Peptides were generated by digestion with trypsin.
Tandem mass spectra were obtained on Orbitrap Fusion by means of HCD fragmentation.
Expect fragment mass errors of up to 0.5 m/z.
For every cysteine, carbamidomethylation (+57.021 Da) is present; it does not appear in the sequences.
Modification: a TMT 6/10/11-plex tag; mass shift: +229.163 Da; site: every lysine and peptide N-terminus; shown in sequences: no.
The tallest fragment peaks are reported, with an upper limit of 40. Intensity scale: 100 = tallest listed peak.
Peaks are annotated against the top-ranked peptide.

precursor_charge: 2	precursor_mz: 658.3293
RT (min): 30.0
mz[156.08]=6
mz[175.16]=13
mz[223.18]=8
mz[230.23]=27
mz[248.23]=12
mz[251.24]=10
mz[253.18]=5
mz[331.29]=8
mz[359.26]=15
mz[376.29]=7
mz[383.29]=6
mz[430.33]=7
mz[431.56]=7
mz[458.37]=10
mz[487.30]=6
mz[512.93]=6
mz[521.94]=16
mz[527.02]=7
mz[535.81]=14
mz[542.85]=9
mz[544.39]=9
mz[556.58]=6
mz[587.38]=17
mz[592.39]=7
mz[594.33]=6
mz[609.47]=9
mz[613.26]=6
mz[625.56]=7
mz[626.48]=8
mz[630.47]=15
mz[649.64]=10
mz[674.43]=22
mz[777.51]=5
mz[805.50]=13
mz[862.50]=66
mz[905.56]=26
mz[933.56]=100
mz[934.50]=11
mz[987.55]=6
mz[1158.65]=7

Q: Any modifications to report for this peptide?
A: No, none.

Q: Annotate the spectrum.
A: 383.29: y3 +HLN, 359.26: b1 +E, 458.37: b2 +V, 587.38: b3 +E, 674.43: b4 +S, 805.50: b5 +M, 862.50: b6 +G, 933.56: b7 +A, 535.81: b8 2+ +H, 592.39: b9 2+ +L, 331.29: a1, 430.33: a2, 777.51: a5, 905.56: a7, 649.64: precursor-H2O 2+, 934.50: b7 M+1

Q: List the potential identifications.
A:
* EVESMGAHLN | 0.99

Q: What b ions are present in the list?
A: b1, b2, b3, b4, b5, b6, b7, b8 and b9.